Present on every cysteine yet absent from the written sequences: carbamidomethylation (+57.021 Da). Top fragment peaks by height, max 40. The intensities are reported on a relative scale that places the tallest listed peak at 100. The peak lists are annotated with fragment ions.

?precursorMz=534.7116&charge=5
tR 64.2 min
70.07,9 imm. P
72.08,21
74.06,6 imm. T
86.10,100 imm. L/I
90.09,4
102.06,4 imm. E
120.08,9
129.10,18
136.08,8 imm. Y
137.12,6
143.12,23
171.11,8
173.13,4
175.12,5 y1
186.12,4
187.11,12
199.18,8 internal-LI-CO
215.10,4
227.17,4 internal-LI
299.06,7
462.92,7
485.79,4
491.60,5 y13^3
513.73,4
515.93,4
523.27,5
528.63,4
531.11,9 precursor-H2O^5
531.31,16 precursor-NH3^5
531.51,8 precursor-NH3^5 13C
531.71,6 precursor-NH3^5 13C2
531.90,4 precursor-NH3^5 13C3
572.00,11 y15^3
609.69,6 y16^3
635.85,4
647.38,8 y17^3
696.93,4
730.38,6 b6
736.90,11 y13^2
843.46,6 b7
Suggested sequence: PRYELALILKAMQRPETAATLKR, 0.60
Observed mass: 2668.522 Da

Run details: This sample is of Homo sapiens origin. The sample: strain: U2OS; material: cells; method: SILAC labelling, Q Exactive. Protease: trypsin. These are HCD spectra.